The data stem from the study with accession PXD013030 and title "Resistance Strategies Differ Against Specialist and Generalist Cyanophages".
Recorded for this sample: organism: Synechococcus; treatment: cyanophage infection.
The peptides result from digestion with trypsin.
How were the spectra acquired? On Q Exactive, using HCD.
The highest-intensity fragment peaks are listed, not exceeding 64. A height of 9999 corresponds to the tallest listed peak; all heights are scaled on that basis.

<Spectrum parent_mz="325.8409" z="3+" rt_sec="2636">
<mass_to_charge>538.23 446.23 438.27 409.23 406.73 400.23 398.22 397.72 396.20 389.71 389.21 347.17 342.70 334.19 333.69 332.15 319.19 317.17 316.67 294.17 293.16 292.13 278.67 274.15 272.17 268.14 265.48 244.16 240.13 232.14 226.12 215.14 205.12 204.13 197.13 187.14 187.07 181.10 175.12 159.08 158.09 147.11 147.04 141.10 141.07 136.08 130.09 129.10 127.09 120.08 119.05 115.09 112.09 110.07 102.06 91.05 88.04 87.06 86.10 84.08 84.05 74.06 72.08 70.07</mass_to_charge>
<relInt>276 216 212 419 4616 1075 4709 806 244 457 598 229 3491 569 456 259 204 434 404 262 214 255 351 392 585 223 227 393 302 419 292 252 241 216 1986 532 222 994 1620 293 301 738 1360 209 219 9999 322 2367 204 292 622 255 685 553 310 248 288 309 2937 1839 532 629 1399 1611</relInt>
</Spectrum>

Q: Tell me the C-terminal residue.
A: Arginine (R)

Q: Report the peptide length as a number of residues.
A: Residue count: 7.

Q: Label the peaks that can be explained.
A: 175.12: y1, 400.23: y3, 278.67: y4^2, 342.70: y5^2, 406.73: y6^2, 292.13: b2, 158.09: y1-17, 334.19: y5-17^2, 398.22: y6-17^2, 226.12: int PQ, 70.07: immonium P, 84.05: immonium Q-17, 112.09: immonium R-17, 136.08: immonium Y

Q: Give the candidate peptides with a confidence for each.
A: YQQRPQR
Match confidence: high, 90%

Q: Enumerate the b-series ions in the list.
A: b2.

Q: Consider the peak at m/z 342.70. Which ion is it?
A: The peak at m/z 342.70 is assigned to y5^2, which represents the last 5 residues (QRPQR), charge 2+.

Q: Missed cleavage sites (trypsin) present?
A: Missed sites: 0.